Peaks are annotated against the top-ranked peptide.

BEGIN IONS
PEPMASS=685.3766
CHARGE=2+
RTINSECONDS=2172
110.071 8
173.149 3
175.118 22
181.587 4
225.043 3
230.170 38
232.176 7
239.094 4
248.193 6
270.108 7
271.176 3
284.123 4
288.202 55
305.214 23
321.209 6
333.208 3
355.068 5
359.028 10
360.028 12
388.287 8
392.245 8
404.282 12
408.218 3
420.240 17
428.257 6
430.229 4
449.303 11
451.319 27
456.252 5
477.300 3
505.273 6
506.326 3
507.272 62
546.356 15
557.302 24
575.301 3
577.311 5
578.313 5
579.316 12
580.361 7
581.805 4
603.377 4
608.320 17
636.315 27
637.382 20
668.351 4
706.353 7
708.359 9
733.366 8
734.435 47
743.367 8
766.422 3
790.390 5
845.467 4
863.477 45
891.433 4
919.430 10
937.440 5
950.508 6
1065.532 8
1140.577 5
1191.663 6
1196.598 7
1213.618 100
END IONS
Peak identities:
- 451.319: y1 +K[TMTpro]
- 580.361: y2 +E
- 637.382: y3 +G
- 734.435: y4 +P
- 863.477: y5 +E
- 950.508: y6 +S
- 420.240: b1 +[TMTpro]-D
- 507.272: b2 +S
- 636.315: b3 +E
- 733.366: b4 +P
- 790.390: b5 +G
- 919.430: b6 +E
- 845.467: y5-H2O
- 392.245: a1
- 608.320: a3
- 891.433: a6
- 284.123: int(EPG)
- 305.214: intact tag
Proposed peptide: [TMTpro]-DSEPGEK[TMTpro], fairly confident, 85%; or [TMTpro]-SDPEGEK[TMTpro], doubtful, 15%
Mods: a TMTpro tag on the N-terminus and a TMTpro tag on K7
Elemental formula: C46[13C]14H98N10[15N]4O21
Calculated mass: 1368.7382 Da
Error: +0.3 ppm
Matched intensity: 41%
Cleavages seen: 6 of 6
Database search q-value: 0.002
Protein: Swi5-dependent recombination DNA repair protein 1 homolog (Sfr1, Q8BP27)
Observed mass: 1368.739 Da
Residues whose order the peaks leave open: none

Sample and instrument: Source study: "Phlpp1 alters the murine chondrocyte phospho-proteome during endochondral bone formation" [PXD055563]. The sample originates from Mus musculus. Conditions of this sample: material: chondrocytes; extract: total protein (unenriched); fraction: 02. Digested with trypsin. The mass spectrometer was Orbitrap Fusion Lumos.